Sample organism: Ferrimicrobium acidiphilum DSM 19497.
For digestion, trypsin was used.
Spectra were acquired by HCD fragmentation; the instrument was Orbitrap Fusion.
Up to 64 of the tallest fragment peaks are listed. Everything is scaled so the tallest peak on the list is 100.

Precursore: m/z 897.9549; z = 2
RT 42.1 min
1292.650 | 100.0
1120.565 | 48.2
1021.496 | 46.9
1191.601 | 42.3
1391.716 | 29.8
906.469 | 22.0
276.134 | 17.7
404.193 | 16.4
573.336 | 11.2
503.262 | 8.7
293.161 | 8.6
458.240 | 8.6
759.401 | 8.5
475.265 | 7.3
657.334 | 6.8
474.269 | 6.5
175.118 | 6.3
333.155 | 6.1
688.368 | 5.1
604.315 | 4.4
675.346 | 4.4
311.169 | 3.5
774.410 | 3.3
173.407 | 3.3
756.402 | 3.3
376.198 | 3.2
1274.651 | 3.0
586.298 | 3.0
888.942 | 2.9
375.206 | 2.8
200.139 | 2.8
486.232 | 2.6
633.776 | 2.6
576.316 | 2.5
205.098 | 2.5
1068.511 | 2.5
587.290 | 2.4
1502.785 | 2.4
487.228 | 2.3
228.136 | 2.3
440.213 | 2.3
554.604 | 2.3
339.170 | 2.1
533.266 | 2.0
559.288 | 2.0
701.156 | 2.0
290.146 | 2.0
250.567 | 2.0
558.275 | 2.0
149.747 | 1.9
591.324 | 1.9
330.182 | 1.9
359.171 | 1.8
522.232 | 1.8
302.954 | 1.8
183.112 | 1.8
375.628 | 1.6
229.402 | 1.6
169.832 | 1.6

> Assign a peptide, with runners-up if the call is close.
AGFQVTAVDFADVALDR
ID confidence: 99%

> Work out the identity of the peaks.
y1 (175.118); y2 (290.146); y4 (474.269); y5 (573.336); y6 (688.368); y7 (759.401); y8 (906.469); y9 (1021.496); y10 (1120.565); y11 (1191.601); y12 (1292.650); y13 (1391.716); b3 (276.134); b4 (404.193); b5 (503.262); b6 (604.315); b7 (675.346); b8 (774.410); b5-NH3 (486.232); b6-H2O (586.298); b7-H2O (657.334); b8-H2O (756.402); a4 (376.198); a5 (475.265); a6 (576.316); precursor-H2O++ (888.942); int(QV-CO) (200.139); int(GF) (205.098); int(QV) (228.136); int(GFQ) (333.155); int(FQV) (375.206)

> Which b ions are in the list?
b3, b4, b5, b6, b7 and b8.

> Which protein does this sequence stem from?
Putative S-adenosyl-L-methionine-dependent methyltransferase TehB (tehB, A0A0D8FTD9), residues 55 to 71.